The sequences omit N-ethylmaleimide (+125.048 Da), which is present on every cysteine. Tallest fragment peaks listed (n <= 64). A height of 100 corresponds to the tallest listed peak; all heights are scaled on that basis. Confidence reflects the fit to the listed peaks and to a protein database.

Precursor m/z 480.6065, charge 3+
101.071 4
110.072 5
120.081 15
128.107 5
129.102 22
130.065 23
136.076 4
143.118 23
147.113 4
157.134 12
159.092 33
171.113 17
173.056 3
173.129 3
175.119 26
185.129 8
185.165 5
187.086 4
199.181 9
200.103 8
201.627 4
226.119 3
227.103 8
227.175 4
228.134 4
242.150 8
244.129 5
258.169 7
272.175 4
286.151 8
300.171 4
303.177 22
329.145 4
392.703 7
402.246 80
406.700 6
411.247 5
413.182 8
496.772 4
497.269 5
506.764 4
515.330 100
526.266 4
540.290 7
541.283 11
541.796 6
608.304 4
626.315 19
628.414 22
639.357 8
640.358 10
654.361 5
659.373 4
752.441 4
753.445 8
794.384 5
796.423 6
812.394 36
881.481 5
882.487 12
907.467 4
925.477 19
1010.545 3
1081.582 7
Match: N[Deamidated]GVKPEWLIVQR
P(correct): 0.99
Formula: C66H106N18O18
Error: +3.1 ppm
Share of listed intensity explained: 61%
Bond coverage: 8 of 11
Neutral mass: 1438.798 Da
Order taken from the database: N1-G2, V3-P5
Interpreted peaks: 101.071: Q immonium; 159.092: W immonium; 173.056: b2; 175.119: y1; 199.181: int. LI-CO; 201.627: y3++; 227.103: int. PE; 227.175: int. LI; 228.134: int. VQ; 244.129: a3; 258.169: y4++; 272.175: int. WL-CO; 286.151: y2-NH3; 300.171: int. WL; 303.177: y2; 402.246: y3; 406.700: b7++; 413.182: int. PEW; 497.269: b5; 515.330: y4; 526.266: int. PEWL; 608.304: b6-H2O; 626.315: b6; 628.414: y5; 794.384: b7-H2O; 812.394: b7; 907.467: b8-H2O; 925.477: b8

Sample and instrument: The sample was obtained from Drosophila melanogaster. Proteolytic enzyme: trypsin. Precursors were fragmented using HCD; instrument: Q Exactive Plus.